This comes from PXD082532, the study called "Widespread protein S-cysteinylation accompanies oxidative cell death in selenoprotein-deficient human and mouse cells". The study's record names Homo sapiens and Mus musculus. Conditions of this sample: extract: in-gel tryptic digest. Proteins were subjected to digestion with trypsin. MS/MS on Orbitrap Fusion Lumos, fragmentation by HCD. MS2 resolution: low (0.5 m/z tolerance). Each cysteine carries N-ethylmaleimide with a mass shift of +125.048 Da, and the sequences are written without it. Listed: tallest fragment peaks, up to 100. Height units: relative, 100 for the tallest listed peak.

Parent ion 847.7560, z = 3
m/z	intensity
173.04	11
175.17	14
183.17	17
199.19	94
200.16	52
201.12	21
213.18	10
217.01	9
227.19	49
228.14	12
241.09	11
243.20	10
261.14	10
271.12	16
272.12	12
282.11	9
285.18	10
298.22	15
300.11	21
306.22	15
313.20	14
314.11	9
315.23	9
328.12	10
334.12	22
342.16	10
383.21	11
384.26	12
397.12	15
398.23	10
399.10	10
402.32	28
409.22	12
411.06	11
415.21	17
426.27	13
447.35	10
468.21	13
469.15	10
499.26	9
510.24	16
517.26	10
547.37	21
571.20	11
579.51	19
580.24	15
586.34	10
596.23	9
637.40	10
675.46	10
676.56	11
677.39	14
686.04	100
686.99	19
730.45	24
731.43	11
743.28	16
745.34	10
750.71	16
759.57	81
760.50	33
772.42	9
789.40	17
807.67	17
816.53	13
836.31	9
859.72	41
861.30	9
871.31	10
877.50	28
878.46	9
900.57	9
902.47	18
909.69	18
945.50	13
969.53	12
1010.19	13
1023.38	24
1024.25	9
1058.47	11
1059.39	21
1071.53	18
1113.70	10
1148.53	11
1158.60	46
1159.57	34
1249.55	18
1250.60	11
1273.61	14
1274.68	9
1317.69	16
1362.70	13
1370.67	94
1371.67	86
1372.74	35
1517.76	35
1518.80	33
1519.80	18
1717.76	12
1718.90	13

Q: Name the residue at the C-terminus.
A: It is arginine (R).

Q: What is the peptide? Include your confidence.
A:
1) LIAQACVSIFPDSGHFNVDNIR [99%]

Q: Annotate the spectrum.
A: 175.17 y1 | 199.19 a2 | 227.19 b2 | 298.22 b3 | 384.26 y3-H2O | 402.32 y3 | 426.27 b4 | 499.26 y4-H2O | 517.26 y4 | 637.40 y11²⁺ | 686.04 y12²⁺ | 730.45 y6 | 731.43 y6 M+1 | 759.57 y13²⁺ | 859.72 y15²⁺ | 877.50 y7 | 878.46 y7 M+1 | 1058.47 y18²⁺ | 1071.53 y9 | 1158.60 y10 | 1159.57 y10 M+1 | 1273.61 y11 | 1274.68 y11 M+1 | 1370.67 y12 | 1371.67 y12 M+1 | 1517.76 y13 | 1518.80 y13 M+1

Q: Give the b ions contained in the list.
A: b2, b3 and b4.